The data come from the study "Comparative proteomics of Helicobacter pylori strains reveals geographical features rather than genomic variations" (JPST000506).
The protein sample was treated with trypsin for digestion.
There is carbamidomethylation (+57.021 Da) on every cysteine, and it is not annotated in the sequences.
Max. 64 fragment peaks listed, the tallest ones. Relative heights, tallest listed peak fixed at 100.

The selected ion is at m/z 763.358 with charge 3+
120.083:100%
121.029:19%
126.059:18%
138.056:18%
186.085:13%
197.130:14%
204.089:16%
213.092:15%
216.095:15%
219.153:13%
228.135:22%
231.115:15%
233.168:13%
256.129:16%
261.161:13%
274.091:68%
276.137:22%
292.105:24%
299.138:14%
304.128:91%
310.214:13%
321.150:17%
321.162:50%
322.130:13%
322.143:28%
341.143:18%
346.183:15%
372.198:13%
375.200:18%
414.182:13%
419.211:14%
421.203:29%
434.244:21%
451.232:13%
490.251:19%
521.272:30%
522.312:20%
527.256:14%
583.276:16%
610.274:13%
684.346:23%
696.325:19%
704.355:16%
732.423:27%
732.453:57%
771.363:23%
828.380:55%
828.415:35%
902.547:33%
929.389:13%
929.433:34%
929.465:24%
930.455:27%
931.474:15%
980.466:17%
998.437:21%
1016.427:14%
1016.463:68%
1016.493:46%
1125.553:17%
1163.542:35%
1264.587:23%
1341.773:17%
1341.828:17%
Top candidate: SSFVQFLTNTFSTGSYNLM(ox)K (confident)
Modifications: oxidation on M19 | Backbone bonds with an ion: 11 of 19 | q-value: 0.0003 | From protein: Cag pathogenicity island protein (cagA, Q8KZH4) | Position in protein: 1139-1158 | Neutral mass: 2287.052 Da
Identified fragments:
- y4, 521.272
- y5, 684.346
- y6, 771.363
- y7, 828.380
- y8, 929.433
- y9, 1016.463
- y10, 1163.542
- y11, 1264.587
- b3, 322.143
- b4, 421.203
- b6, 696.325
- b10, 1125.553
- y2-H2O, 276.137
- y9-H2O, 998.437
- b3-H2O, 304.128
- int. FVQ, 375.200
- immonium F, 120.083